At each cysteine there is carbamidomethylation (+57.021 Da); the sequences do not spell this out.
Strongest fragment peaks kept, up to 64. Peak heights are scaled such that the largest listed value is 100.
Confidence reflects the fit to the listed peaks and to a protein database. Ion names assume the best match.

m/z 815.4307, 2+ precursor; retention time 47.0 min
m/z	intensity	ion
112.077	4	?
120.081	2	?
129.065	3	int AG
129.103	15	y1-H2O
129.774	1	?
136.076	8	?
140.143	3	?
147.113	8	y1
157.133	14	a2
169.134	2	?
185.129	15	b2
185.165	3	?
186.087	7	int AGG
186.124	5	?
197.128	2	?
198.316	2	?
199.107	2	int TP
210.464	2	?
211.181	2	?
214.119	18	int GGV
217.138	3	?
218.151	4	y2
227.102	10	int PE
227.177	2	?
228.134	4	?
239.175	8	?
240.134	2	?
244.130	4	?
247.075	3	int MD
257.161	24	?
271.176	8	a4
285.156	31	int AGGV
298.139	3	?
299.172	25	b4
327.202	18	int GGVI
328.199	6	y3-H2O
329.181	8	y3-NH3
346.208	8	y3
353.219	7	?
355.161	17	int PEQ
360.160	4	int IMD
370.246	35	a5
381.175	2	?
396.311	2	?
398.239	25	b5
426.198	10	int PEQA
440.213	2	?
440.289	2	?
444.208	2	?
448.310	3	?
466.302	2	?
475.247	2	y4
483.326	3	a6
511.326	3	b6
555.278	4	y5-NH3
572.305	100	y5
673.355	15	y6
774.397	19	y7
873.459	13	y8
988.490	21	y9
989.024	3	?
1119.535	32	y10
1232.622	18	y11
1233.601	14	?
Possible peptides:
- LAGGVIMDVTTPEQAK | 99%
Elemental formula: C70H120N18O24S
Calculated mass: 1628.8444 Da
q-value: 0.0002
From protein: Pyridoxal 5'-phosphate synthase subunit PdxS (pdxS, S6A3I1)

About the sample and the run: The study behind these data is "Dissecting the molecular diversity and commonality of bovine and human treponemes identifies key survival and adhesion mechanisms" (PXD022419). Digestion protease: trypsin. Mass spectrometer: Q Exactive.